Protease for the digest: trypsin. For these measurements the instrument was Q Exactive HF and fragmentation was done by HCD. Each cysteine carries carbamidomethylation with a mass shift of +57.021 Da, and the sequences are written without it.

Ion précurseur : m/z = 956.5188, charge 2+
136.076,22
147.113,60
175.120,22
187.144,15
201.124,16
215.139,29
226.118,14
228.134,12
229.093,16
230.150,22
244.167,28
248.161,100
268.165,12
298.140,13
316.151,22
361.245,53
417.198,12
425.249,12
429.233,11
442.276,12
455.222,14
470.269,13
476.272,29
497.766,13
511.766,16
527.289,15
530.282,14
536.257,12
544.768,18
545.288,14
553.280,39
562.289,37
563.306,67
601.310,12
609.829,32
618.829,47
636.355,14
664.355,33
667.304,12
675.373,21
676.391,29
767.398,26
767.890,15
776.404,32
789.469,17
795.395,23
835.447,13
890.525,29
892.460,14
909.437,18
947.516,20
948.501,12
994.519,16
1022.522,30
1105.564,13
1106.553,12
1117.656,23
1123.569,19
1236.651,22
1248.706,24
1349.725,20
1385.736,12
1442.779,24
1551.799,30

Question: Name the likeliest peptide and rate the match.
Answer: KNGGLGHMNITLLSDLTK, secure

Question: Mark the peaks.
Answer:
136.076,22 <?>
147.113,60 <y1>
175.120,22 <?>
187.144,15 <IT-28 internal>
201.124,16 <LS internal>
215.139,29 <IT internal>
226.118,14 <b2-17>
228.134,12 <NI internal>
229.093,16 <NGG internal>
230.150,22 <y2-18>
244.167,28 <?>
248.161,100 <y2>
268.165,12 <?>
298.140,13 <LSD-18 internal>
316.151,22 <LSD internal>
361.245,53 <y3>
417.198,12 <SDLT internal>
425.249,12 <?>
429.233,11 <LLSD internal>
442.276,12 <a5>
455.222,14 <b9(2+)>
470.269,13 <b5>
476.272,29 <y4>
497.766,13 <?>
511.766,16 <b10(2+)>
527.289,15 <b6>
530.282,14 <?>
536.257,12 <?>
544.768,18 <?>
545.288,14 <y5-18>
553.280,39 <b11-18(2+)>
562.289,37 <b11(2+)>
563.306,67 <y5>
601.310,12 <?>
609.829,32 <b12-18(2+)>
618.829,47 <b12(2+)>
636.355,14 <a7>
664.355,33 <b7>
667.304,12 <?>
675.373,21 <b13(2+)>
676.391,29 <y6>
767.398,26 <b15-18(2+)>
767.890,15 <b15-17(2+)>
776.404,32 <b15(2+)>
789.469,17 <y7>
795.395,23 <b8>
835.447,13 <y16(2+)>
890.525,29 <y8>
892.460,14 <?>
909.437,18 <b9>
947.516,20 <prec-18(2+)>
948.501,12 <?>
994.519,16 <?>
1022.522,30 <b10>
1105.564,13 <b11-18>
1106.553,12 <b11-17>
1117.656,23 <y10>
1123.569,19 <b11>
1236.651,22 <b12>
1248.706,24 <?>
1349.725,20 <b13>
1385.736,12 <y12>
1442.779,24 <y13>
1551.799,30 <b15>

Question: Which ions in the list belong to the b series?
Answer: b5, b6, b7, b8, b9, b10, b11, b12, b13 and b15.